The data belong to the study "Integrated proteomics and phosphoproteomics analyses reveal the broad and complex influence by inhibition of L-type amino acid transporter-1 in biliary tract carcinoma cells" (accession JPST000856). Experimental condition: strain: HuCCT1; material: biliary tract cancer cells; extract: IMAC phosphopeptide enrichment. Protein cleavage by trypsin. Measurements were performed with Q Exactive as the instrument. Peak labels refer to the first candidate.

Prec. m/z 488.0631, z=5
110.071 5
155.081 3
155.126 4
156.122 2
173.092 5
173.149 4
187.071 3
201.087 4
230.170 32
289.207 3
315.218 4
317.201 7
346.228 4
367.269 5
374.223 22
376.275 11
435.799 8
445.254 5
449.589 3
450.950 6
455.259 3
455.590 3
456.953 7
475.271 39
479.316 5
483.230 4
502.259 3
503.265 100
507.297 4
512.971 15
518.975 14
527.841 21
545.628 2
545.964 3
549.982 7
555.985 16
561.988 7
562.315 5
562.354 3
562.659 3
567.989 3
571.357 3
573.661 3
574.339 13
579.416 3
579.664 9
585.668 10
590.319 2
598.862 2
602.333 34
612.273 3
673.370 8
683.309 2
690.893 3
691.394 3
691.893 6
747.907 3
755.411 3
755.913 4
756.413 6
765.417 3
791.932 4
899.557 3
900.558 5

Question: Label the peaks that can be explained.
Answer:
  376.275 y1 +K[TMT6plex]
  367.269 y2²⁺ +K[TMT6plex]
  435.799 y3²⁺ +H
  479.316 y4²⁺ +S
  527.841 y5²⁺ +P
  545.628 y10³⁺
  317.201 b1 +[TMT6plex]-S
  374.223 b2 +G
  503.265 b3 +E
  602.333 b4 +V
  673.370 b5 +A
  562.354 y6-H3PO4²⁺
  289.207 a1
  346.228 a2
  475.271 a3
  574.339 a4
  173.092 AE-CO internal
  187.071 GE internal
  201.087 AE internal
  110.071 immonium H
  230.170 whole tag
  545.964 y10³⁺+i

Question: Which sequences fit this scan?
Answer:
1) [TMT6plex]-SGEVAEGEARS[Phospho]PSHK[TMT6plex]K[TMT6plex] (prob. 98%)

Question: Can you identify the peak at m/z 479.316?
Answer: m/z 479.316 is due to y4²⁺, that is, the last 4 residues (SHKK), charge 2+.

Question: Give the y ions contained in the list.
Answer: y1, y2, y3, y4, y5 and y10.

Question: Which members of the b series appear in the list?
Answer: b1, b2, b3, b4 and b5.